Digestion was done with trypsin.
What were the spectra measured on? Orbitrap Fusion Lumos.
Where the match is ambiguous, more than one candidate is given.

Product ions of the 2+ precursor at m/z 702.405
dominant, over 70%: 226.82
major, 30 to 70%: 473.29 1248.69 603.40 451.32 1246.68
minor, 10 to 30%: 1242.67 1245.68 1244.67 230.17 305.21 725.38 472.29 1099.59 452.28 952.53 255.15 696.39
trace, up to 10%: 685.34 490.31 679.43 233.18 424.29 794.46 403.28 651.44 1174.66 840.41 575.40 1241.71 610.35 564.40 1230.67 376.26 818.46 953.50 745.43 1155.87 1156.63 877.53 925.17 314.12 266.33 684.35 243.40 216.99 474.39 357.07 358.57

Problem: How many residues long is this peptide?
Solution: Its length is 7 residues.

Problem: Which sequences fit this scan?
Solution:
  [TMTpro]-FGTDS[Formyl]LK[TMTpro] (0.90)

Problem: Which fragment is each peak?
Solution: 305.21 is tag ion; 424.29 is a1; 451.32 is y1; 452.28 is b1; 564.40 is y2; 610.35 is b3; 679.43 is y3; 725.38 is b4; 794.46 is y4; 840.41 is b5; 952.53 is y6; 953.50 is b6

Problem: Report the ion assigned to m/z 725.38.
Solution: What appears at m/z 725.38 is b4, namely the first 4 residues (FGTD), charge 1+.

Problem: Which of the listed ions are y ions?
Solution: y1, y2, y3, y4 and y6.

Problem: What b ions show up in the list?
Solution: b1, b3, b4, b5 and b6.